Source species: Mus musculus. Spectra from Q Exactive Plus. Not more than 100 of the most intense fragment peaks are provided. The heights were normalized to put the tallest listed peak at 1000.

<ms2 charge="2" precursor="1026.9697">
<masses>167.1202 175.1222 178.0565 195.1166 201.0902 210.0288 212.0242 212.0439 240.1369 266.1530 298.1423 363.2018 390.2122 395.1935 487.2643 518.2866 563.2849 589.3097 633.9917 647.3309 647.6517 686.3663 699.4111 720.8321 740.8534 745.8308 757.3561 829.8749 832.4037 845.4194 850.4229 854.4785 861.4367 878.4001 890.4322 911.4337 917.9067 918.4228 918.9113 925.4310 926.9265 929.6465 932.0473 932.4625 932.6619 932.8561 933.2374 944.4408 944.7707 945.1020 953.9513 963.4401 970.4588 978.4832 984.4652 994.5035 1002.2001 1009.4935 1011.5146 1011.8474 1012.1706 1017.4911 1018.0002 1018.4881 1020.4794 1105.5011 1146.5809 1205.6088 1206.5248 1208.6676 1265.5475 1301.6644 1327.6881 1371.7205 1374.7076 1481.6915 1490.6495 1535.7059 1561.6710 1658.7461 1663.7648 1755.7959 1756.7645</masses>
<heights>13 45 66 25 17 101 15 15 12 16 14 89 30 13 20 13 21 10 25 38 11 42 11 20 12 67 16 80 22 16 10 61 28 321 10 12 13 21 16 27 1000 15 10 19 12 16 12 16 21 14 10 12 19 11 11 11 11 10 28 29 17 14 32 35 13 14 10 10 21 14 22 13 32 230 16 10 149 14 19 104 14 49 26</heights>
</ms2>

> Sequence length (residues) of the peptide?
Residue count: 18.

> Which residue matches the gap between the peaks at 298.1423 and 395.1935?
gap=97.0512; residue=proline (P); residue mass=97.0528

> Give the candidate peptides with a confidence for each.
* AEPPPAPQC(cam)SQQDELTER - 99%

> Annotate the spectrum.
175.1222 = y1 | 518.2866 = y4 | 647.3309 = y5 | 890.4322 = y7 | 1018.4881 = y8 | 1105.5011 = y9 | 1265.5475 = y10 | 1490.6495 = y12 | 745.8308 = y12++ | 1561.6710 = y13 | 1658.7461 = y14 | 829.8749 = y14++ | 1755.7959 = y15 | 878.4001 = y15++ | 926.9265 = y16++ | 201.0902 = b2 | 298.1423 = b3 | 395.1935 = b4 | 563.2849 = b6 | 917.9067 = y16-H2O++ | 918.4228 = y16-NH3++ | 167.1202 = PP-CO internal | 195.1166 = PP internal | 266.1530 = PPA internal | 363.2018 = PPPA internal | 918.9113 = y16-NH3++ 13C

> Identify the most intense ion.
What appears at m/z 926.9265 is y16++, namely the last 16 residues (PPPAPQCSQQDELTER), charge 2+.

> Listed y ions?
y1, y4, y5, y7, y8, y9, y10, y12, y13, y14, y15 and y16.

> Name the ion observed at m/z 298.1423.
The ion at m/z 298.1423 is b3, corresponding to the first 3 residues (AEP), charge 1+.